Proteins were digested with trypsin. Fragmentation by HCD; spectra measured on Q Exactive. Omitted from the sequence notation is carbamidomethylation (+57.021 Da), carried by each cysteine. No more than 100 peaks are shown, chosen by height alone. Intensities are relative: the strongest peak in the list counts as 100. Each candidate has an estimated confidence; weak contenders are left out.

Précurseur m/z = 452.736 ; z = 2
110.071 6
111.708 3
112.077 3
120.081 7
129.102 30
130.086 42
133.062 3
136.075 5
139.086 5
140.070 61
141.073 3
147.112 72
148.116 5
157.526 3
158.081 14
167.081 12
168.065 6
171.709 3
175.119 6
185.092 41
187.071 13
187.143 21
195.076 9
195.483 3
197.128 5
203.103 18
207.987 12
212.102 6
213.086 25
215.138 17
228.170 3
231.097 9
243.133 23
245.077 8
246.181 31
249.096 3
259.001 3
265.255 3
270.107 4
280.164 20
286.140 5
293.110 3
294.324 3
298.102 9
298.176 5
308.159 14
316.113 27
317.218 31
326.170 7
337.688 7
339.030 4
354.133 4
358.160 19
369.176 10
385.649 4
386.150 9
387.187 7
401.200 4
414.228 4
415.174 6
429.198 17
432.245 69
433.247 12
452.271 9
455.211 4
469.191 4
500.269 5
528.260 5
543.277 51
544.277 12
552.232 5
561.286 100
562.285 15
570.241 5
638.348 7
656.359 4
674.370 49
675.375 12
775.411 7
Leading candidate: ETLEDAVK (99%)
Modifications: none; Chemical formula: C38H65N9O16; Monoisotopic mass: 903.4549 Da; Intensity explained: 69%; Observed mass: 903.457 Da
Ion assignments: 129.102 = y(1)-18 | 130.086 = y(1)-17 | 147.112 = y(1) | 148.116 = y(1) 13C | 187.071 = int(DA) | 187.143 = int(TL-28) | 197.128 = int(TL-18) | 203.103 = a(2) | 213.086 = b(2)-18 | 215.138 = int(TL) | 228.170 = y(2)-18 | 231.097 = b(2) | 243.133 = int(LE) | 245.077 = int(ED) | 246.181 = y(2) | 286.140 = int(DAV) | 298.102 = int(EDA-18) | 316.113 = int(EDA) | 317.218 = y(3) | 326.170 = b(3)-18 | 337.688 = y(6)(2+) | 358.160 = int(LED) | 429.198 = int(LEDA) | 432.245 = y(4) | 433.247 = y(4) 13C | 455.211 = b(4)-18 | 543.277 = y(5)-18 | 544.277 = y(5)-18 13C | 561.286 = y(5) | 562.285 = y(5) 13C | 570.241 = b(5)-18 | 656.359 = y(6)-18 | 674.370 = y(6) | 675.375 = y(6) 13C | 775.411 = y(7)